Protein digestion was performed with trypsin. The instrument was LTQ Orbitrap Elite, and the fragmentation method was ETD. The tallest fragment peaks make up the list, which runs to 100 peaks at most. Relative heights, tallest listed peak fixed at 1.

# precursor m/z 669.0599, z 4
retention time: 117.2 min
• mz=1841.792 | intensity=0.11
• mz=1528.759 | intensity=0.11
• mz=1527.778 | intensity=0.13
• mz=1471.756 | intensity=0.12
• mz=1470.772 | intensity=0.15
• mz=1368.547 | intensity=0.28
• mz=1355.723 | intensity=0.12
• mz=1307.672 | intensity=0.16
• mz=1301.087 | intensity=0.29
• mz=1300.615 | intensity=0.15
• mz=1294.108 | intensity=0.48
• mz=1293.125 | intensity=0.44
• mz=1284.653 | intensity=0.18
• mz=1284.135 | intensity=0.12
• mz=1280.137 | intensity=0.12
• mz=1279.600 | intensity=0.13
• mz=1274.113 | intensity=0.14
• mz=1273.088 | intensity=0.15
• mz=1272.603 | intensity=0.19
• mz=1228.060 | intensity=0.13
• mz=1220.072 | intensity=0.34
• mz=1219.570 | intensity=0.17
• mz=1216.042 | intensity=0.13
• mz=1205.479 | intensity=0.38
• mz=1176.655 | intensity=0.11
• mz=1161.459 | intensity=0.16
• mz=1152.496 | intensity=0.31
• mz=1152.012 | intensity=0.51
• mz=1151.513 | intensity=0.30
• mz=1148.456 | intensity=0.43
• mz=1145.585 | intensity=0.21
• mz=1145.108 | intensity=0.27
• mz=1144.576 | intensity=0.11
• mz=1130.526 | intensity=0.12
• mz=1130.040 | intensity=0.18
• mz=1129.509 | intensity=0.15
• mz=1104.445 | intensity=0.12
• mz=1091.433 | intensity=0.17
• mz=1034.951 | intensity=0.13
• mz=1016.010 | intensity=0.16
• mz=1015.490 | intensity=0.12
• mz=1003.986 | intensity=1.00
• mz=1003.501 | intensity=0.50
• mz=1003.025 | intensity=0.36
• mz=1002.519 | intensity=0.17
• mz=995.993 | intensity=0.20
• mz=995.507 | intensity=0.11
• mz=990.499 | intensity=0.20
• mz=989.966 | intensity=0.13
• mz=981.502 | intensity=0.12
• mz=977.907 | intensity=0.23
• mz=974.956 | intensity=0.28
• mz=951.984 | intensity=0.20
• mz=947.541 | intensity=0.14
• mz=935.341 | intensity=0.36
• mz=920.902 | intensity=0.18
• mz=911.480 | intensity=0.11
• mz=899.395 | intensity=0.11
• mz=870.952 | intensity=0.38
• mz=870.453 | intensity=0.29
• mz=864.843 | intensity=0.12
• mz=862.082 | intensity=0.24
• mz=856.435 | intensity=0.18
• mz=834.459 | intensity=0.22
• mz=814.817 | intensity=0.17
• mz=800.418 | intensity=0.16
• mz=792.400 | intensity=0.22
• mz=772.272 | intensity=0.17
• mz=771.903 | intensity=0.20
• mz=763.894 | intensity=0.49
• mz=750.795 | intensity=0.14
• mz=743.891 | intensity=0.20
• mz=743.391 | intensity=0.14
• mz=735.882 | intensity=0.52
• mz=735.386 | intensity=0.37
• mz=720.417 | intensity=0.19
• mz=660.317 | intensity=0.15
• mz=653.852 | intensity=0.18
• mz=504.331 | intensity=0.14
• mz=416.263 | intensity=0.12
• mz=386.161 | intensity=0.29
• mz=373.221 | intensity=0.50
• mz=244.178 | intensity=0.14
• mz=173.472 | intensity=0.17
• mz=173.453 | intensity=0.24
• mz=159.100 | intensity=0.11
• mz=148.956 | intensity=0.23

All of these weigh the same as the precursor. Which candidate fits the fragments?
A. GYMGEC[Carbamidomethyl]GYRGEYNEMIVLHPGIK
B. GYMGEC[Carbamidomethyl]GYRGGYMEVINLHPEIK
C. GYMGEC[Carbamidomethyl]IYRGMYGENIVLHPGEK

Candidate B, GYMGEC[Carbamidomethyl]GYRGGYMEVINLHPEIK. Matched c and z ions per candidate: 11 for A, 22 for B and 1 for C.

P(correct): 99%
Assigned peaks: 244.178 [z(2)]; 373.221 [z(3)]; 720.417 [z(6)]; 834.459 [z(7)]; 947.541 [z(8)]; 653.852 [z(11)++]; 735.386 [z(12)++]; 763.894 [z(13)++]; 792.400 [z(14)++]; 870.453 [z(15)++]; 951.984 [z(16)++]; 772.272 [c(7)]; 935.341 [c(8)]; 1091.433 [c(9)]; 1148.456 [c(10)]; 1205.479 [c(11)]; 1368.547 [c(12)]; 814.817 [c(14)++]; 920.902 [c(16)++]; 977.907 [c(17)++]; 1151.513 [c(20)++]; 1216.042 [c(21)++]; 1176.655 [z(10)+H]; 1470.772 [z(12)+H]; 1527.778 [z(13)+H]; 735.882 [z(12)++ 13C]; 870.952 [z(15)++ 13C]; 1152.012 [c(20)++ 13C]